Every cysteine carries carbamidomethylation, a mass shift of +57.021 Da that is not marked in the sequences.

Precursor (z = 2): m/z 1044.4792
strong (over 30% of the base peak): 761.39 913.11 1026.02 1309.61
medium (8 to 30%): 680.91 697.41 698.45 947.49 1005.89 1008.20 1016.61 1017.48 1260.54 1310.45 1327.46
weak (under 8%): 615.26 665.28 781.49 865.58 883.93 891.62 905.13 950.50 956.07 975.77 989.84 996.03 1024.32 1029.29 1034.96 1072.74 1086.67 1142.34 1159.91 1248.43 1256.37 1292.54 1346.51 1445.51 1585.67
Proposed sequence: LGSM(+15.99)VYEEDTSVPM(+15.99)ELQK (prob. 60%)
Measured neutral mass: 2086.944 Da
Assigned peaks:
761.39  y6
947.49  y8
1292.54  y11
1309.61  b12-H2O
1310.45  b12-H2O M+1
1327.46  b12

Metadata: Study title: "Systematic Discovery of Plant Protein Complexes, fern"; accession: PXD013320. Taxon: Ceratopteris richardii. Frozen fronds powdered, extracted in Tris/NaCl/NP40 buffer, fractionated by SEC (BioSep SEC-s4000), SP3 bead digestion with trypsin, C18 desalting, Orbitrap Fusion data-dependent CID, 75 min gradient. Recorded for this sample: run type: fraction series; material: frond extract; extract: native extract, size exclusion chromatography. For digestion, trypsin was used. The experiment used Orbitrap Fusion as its mass spectrometer. Fragment masses are of low resolution, good to about 0.5 m/z.